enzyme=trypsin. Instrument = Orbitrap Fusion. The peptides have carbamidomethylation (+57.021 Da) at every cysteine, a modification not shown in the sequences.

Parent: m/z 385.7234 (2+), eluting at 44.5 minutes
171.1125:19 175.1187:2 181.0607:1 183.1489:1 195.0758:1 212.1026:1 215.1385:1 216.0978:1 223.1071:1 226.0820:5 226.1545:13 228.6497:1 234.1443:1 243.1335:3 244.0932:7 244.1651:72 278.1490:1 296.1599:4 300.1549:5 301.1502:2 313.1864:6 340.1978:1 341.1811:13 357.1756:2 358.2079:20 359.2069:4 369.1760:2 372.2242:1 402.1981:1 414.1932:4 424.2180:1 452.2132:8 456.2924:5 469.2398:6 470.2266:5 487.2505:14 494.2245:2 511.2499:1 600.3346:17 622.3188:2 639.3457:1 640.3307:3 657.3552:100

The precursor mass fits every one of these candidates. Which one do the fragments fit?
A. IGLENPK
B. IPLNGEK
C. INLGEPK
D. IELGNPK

Choice A (IGLENPK).

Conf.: confident, 99%
Peak labels: 244.1651 (y2), 358.2079 (y3), 487.2505 (y4), 600.3346 (y5), 657.3552 (y6), 171.1125 (b2), 226.1545 (y2-H2O), 340.1978 (y3-H2O), 341.1811 (y3-NH3), 469.2398 (y4-H2O), 470.2266 (y4-NH3), 639.3457 (y6-H2O), 640.3307 (y6-NH3), 212.1026 (internal NP), 215.1385 (internal LE-CO), 216.0978 (internal EN-CO), 226.0820 (internal EN-H2O), 243.1335 (internal LE), 244.0932 (internal EN), 300.1549 (internal GLE), 357.1756 (internal LEN)